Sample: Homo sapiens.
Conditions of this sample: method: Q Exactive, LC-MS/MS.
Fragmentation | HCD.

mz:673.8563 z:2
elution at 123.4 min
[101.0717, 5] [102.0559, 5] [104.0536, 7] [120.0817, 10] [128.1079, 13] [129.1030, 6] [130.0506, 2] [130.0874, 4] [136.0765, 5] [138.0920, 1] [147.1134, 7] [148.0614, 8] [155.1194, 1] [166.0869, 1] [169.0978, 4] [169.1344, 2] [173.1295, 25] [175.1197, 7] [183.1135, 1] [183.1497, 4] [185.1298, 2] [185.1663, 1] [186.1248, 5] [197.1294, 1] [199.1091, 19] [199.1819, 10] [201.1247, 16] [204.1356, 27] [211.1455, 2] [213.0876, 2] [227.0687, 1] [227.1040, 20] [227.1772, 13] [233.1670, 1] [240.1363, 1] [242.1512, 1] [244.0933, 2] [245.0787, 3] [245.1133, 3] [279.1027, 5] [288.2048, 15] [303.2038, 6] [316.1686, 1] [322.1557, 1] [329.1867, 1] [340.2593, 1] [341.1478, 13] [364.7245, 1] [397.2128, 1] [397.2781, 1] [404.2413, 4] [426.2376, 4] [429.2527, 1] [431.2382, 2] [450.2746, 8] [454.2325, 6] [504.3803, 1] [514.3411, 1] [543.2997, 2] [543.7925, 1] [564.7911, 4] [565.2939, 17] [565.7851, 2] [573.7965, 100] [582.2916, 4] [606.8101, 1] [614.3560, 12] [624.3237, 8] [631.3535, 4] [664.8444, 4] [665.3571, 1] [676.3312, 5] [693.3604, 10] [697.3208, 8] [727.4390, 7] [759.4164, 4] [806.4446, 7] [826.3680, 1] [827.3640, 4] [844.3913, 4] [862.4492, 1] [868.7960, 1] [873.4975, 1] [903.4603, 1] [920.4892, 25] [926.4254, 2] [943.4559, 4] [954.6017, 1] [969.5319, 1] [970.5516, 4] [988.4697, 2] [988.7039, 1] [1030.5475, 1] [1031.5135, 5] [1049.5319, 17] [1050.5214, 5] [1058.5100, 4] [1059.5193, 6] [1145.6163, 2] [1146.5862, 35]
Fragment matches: 573.7965 -> y10 2+ | 1146.5862 -> y10 | 204.1356 -> y2 | 920.4892 -> y8 | 173.1295 -> a2 | 227.1040 -> internal-PE | 199.1091 -> internal-TP | 1049.5319 -> y9 | 201.1247 -> b2 | 341.1478 -> internal-PEN | 120.0817 -> imm(F) | 693.3604 -> y6 | 450.2746 -> y4 | 697.3208 -> internal-PENLQD | 624.3237 -> y11 2+ | 806.4446 -> y7 | 147.1134 -> y1 | 129.1030 -> y1-H2O | 303.2038 -> y3 | 454.2325 -> internal-PENL | 676.3312 -> y6-NH3 | 102.0559 -> imm(E) | 101.0717 -> imm(Q) | 1031.5135 -> y9-H2O | 186.1248 -> y2-H2O | 564.7911 -> y10-H2O 2+ | 664.8444 -> precursor-H2O 2+ | 130.0874 -> y1-NH3 | 582.2916 -> internal-PENLQ | 244.0933 -> internal-EN | 242.1512 -> internal-LQ | 903.4603 -> y8-NH3 | 183.1135 -> b2-H2O
ID: VTPENLQDFVGK
Probability: 0.99
Also possible: n/a
Modifications: none | Chemical formula: C60H95N15O20 | Protein: Lon protease homolog, mitochondrial (LONP1, P36776) | Location: 737-748 | Precursor neutral mass: 1345.698 Da | Order not shown by the fragments: Q7-D8